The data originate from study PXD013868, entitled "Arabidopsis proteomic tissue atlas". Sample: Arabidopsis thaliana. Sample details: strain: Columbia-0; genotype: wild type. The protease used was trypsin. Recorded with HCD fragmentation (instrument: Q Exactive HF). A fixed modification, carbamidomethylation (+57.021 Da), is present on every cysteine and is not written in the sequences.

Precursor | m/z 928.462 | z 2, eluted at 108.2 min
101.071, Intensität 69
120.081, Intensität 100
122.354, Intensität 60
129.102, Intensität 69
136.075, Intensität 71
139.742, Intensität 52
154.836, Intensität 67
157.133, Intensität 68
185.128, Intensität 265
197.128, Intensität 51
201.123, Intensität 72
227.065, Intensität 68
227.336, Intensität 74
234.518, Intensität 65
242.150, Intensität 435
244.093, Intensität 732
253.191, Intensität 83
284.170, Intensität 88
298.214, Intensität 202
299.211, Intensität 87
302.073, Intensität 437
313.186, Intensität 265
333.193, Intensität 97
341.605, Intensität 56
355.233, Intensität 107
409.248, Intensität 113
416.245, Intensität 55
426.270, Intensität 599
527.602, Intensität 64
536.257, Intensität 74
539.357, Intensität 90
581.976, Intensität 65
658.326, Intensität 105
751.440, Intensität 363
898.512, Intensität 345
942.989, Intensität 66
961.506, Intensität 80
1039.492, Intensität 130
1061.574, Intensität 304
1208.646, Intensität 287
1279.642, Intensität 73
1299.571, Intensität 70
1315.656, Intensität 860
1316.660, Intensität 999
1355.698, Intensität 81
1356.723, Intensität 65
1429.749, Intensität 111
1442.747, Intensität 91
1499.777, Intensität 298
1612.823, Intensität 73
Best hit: DQIGSFFYFPSLAVHK - probable, 90%
Modifications: none | Explained intensity: 33% | Cleavages seen: 9 of 15 | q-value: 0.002 | Observed mass: 1854.909 Da
Annotated peaks: {"101.071": "Q immonium", "120.081": "F immonium", "129.102": "y1-H2O", "136.075": "Y immonium", "227.065": "b2-NH3", "244.093": "b2", "284.170": "y2", "751.440": "y7", "898.512": "y8", "1061.574": "y9", "1208.646": "y10", "1355.698": "y11", "1442.747": "y12", "1499.777": "y13", "1612.823": "y14"}